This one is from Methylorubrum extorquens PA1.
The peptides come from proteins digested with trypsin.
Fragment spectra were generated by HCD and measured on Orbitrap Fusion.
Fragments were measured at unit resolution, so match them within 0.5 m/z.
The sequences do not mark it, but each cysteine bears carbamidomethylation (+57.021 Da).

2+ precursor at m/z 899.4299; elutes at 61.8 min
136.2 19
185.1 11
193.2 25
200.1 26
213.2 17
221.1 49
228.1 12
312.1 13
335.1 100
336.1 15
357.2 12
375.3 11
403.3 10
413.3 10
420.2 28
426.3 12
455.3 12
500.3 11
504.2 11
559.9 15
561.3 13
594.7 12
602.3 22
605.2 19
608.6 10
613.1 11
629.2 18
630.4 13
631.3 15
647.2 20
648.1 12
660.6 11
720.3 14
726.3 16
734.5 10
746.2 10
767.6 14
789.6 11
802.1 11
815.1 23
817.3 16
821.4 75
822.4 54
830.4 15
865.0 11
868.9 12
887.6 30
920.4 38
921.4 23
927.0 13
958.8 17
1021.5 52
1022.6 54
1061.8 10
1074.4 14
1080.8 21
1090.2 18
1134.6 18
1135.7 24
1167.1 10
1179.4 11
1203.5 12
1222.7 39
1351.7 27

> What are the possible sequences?
GYNIESLTVSETEEAR, probability 99%

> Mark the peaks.
imm Y 136.2, a2 193.2, b2 221.1, y2-H2O 228.1, b3 335.1, y3-H2O 357.2, y3 375.3, a4 420.2, y4 504.2, y5 605.2, b6-NH3 647.2, y6 734.5, y14²⁺ 789.6, y7 821.4, y8 920.4, y8 M+1 921.4, y9 1021.5, y10 1134.6

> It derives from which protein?
Acetolactate synthase small subunit (ilvN, A0A1S1P219), residues 44 to 59.

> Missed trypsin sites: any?
None present.